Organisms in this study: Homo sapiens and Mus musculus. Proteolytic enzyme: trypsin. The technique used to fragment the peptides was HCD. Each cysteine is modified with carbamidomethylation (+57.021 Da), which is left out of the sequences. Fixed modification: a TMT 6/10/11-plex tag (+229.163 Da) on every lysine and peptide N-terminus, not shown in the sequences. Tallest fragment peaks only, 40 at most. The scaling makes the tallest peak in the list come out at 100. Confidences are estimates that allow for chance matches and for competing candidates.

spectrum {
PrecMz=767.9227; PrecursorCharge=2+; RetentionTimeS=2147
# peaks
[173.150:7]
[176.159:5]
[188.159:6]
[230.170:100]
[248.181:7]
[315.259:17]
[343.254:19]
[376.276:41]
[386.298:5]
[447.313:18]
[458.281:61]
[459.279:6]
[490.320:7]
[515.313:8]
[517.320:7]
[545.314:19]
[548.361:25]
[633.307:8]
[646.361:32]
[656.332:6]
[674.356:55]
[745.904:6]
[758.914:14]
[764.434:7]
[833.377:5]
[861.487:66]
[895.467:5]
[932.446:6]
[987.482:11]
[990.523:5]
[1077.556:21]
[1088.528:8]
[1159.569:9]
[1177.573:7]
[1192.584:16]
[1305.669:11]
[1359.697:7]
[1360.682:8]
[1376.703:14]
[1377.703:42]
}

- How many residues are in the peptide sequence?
  Length: 10 residues.

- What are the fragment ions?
    376.28 y1 +K
  447.31 y2 +A
  548.36 y3 +T
  764.43 y5 +SE
  861.49 y6 +P
  990.52 y7 +E
  1077.56 y8 +S
  1192.58 y9 +D
  343.25 b1 +L
  458.28 b2 +D
  545.31 b3 +S
  674.36 b4 +E
  987.48 b7 +PSE
  1088.53 b8 +T
  1159.57 b9 +A
  315.26 a1
  517.32 a3
  646.36 a4
  758.91 precursor-H2O^2
  230.17 tag ion

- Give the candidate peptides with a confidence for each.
  LDSEPSETAK [confident, 99%]

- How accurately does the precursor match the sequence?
  That is an error of +1.1 ppm, since the calculated m/z is 767.9219.

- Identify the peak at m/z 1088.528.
  m/z: 1088.528 | Ion: b8 | Description: the first 8 residues (LDSEPSET), charge 1+

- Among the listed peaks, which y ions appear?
  y1, y2, y3, y5, y6, y7, y8 and y9.

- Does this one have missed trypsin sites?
  It has none.